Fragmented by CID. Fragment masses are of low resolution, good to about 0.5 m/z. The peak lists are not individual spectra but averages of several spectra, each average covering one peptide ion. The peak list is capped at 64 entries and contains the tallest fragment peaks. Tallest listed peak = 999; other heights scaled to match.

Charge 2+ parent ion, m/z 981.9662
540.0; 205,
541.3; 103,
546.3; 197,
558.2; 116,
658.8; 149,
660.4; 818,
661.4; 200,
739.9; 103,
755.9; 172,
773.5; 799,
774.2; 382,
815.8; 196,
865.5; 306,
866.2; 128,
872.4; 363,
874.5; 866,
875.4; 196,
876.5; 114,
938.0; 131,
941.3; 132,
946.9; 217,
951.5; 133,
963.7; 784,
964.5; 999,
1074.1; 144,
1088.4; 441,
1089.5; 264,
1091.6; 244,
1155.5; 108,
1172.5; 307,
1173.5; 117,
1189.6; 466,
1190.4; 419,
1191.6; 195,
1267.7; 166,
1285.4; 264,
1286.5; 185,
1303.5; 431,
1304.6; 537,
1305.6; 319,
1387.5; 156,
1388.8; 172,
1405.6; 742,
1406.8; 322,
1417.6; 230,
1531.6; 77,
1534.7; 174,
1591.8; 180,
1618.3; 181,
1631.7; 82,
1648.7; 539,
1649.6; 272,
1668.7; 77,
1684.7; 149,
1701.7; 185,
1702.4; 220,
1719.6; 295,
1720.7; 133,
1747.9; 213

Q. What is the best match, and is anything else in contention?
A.
1. SQVGGETDTTDVINNSTPK: 99%

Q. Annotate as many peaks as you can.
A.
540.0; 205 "b6-H2O",
541.3; 103 "b6-NH3",
546.3; 197 "y5",
558.2; 116 "b6",
658.8; 149 "unassigned",
660.4; 818 "y6",
661.4; 200 "y6 M+1",
739.9; 103 "unassigned",
755.9; 172 "unassigned",
773.5; 799 "y7",
774.2; 382 "b8",
815.8; 196 "unassigned",
865.5; 306 "unassigned",
866.2; 128 "unassigned",
872.4; 363 "y8",
874.5; 866 "y17^2",
875.4; 196 "unassigned",
876.5; 114 "unassigned",
938.0; 131 "unassigned",
941.3; 132 "unassigned",
946.9; 217 "unassigned",
951.5; 133 "unassigned",
963.7; 784 "unassigned",
964.5; 999 "unassigned",
1074.1; 144 "unassigned",
1088.4; 441 "y10",
1089.5; 264 "y10 M+1",
1091.6; 244 "b11",
1155.5; 108 "unassigned",
1172.5; 307 "b12-H2O or y11-NH3",
1173.5; 117 "unassigned",
1189.6; 466 "y11",
1190.4; 419 "unassigned",
1191.6; 195 "unassigned",
1267.7; 166 "unassigned",
1285.4; 264 "b13-H2O",
1286.5; 185 "unassigned",
1303.5; 431 "b13",
1304.6; 537 "y12",
1305.6; 319 "y12 M+1",
1387.5; 156 "unassigned",
1388.8; 172 "unassigned",
1405.6; 742 "y13",
1406.8; 322 "unassigned",
1417.6; 230 "b14",
1531.6; 77 "b15",
1534.7; 174 "y14",
1591.8; 180 "y15",
1618.3; 181 "unassigned",
1631.7; 82 "y16-NH3",
1648.7; 539 "y16",
1649.6; 272 "y16 M+1",
1668.7; 77 "unassigned",
1684.7; 149 "unassigned",
1701.7; 185 "b17-H2O",
1702.4; 220 "unassigned",
1719.6; 295 "b17",
1720.7; 133 "b17 M+1",
1747.9; 213 "y17"

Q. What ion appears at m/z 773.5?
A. m/z 773.5 represents y7, namely the last 7 residues (INNSTPK), charge 1+.

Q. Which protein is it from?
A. Uncharacterized serine-rich protein C18E5.07 (SPBC18E5.07, O94497), residues 407 to 425.

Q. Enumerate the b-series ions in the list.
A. b6, b8, b11, b13, b14, b15 and b17.

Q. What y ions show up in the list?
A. y5, y6, y7, y8, y10, y11, y12, y13, y14, y15, y16 and y17.